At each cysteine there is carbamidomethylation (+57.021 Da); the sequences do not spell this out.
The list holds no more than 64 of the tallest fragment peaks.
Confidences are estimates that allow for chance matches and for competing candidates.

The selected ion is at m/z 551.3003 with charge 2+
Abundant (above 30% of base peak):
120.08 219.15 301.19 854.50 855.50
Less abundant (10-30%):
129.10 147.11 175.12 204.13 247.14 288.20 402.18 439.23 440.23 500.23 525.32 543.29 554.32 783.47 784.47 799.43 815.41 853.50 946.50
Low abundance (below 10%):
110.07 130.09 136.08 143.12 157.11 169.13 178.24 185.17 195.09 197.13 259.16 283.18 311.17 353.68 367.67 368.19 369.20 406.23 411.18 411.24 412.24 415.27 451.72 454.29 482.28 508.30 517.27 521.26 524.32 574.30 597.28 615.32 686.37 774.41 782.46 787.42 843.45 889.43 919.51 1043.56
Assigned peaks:
157.11  y1-H2O+
175.12  y1+
517.27  y4+
574.30  y5+
774.41  y7+
Ranking:
1. IDVTVGENVR, 0.90
Molecular formula: C46H80N14O17
Precursor error: +3.1 ppm
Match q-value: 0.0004
Protein: Transcription termination/antitermination protein NusG (nusG, Q2RFN4)
Position in protein: 119-128
Likely co-fragmented peptide: RFPGVEELR [z=2] - y2+ 288.20, b6+ 686.37, y7+ 799.43, b7+ 815.41, y8+ 946.50

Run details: The analysed material came from Moorella thermoacetica ATCC 39073. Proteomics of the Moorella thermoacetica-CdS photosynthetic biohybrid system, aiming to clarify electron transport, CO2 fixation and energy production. Sample conditions: strain: ATCC 39073. The protease used was trypsin. Mass spectrometer: Orbitrap Fusion Lumos. Fragmentation method: HCD.